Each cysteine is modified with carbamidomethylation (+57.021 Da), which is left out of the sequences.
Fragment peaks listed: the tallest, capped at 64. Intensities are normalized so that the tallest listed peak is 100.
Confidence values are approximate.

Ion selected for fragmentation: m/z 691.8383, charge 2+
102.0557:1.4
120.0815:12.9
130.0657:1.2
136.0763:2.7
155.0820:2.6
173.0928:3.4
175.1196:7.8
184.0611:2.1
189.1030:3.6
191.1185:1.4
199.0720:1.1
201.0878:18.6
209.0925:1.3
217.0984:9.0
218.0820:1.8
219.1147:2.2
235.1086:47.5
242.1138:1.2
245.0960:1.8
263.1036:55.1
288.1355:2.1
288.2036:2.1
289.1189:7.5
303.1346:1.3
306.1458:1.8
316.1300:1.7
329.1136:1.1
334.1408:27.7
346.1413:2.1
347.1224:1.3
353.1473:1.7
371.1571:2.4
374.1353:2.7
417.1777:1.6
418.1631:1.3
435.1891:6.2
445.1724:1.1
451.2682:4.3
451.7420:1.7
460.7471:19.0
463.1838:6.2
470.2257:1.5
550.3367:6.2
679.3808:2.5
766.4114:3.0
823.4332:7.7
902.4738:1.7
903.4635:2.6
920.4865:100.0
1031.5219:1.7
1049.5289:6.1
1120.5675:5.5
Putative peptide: N(+0.98)FAEPGSEVYLR (very strong, 99%)
Calculated monoisotopic mass: 1381.6514 Da
Precursor mass error: +7.7 ppm
Explained intensity: 90%
Cleavages seen: 10 of 11
Protein match: Glycogen debranching enzyme (AGL, P35573)
Position in protein: 470-481
Species: Homo sapiens
Order not fixed by the main ion series: N1-F2
Fragment assignments: {"920.4865": "y8", "263.1036": "b2", "235.1086": "a2", "334.1408": "b3", "460.7471": "y8^2+", "201.0878": "int(AE)", "120.0815": "imm(F)", "175.1196": "y1", "823.4332": "y7", "435.1891": "a4", "550.3367": "y4", "463.1838": "b4", "1049.5289": "y9", "1120.5675": "y10", "451.2682": "y3", "173.0928": "int(AE-CO)", "766.4114": "y6", "136.0763": "imm(Y)", "155.0820": "int(PG)", "903.4635": "y8-NH3", "679.3808": "y5", "371.1571": "int(EPGS)", "219.1147": "int(FA)", "288.2036": "y2", "245.0960": "b2-H2O", "306.1458": "a3", "316.1300": "b3-H2O", "1031.5219": "y9-H2O", "451.7420": "y8-H2O^2+", "902.4738": "y8-H2O", "470.2257": "int(PGSEV)", "102.0557": "imm(E)", "191.1185": "int(FA-CO)", "242.1138": "int(PGS)", "445.1724": "b4-H2O"}

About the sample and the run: The sample was taken from Homo sapiens. Experimental condition: method: Q Exactive, LC-MS/MS. The protein sample was treated with trypsin for digestion. Fragmentation mode: HCD.